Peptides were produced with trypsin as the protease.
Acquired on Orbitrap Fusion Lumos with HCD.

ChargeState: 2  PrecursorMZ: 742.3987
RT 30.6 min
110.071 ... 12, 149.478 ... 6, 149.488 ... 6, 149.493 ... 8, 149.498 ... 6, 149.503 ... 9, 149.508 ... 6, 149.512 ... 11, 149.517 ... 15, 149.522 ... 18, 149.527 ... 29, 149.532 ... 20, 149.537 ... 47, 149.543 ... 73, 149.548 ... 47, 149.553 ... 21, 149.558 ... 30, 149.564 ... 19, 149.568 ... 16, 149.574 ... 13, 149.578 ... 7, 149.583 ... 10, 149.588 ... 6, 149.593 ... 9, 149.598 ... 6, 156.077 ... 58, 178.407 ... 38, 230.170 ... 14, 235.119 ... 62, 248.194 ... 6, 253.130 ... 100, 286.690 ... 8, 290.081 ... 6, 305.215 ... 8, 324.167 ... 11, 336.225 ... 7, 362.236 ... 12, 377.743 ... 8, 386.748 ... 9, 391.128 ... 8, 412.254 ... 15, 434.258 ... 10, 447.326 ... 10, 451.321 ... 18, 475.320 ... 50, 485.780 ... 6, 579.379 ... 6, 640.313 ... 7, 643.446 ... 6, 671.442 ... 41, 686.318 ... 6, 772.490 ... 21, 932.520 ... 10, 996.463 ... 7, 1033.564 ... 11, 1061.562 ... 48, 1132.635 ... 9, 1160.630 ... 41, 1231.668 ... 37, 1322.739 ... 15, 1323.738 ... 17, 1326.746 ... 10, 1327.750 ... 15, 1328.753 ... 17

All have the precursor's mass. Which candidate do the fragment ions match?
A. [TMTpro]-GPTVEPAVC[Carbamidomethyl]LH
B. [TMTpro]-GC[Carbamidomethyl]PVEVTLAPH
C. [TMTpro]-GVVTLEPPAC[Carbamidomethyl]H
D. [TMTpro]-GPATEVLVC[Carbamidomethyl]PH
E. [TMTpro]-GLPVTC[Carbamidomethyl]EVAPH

Answer: E

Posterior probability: 99%
Assigned peaks:
253.130,y2+
235.119,y2-H2O+
156.077,y1+
475.320,b2+
1061.562,b7+
1160.630,b8+
671.442,b4+
1231.668,b9+
772.490,b5+
110.071,imm. H
362.236,b1+
324.167,y3+
1033.564,a7+
447.326,a2+
932.520,b6+
1132.635,a8+
391.128,internal-TC[Carbamidomethyl]E
305.215,tag ion
686.318,internal-PVTC[Carbamidomethyl]EV
643.446,a4+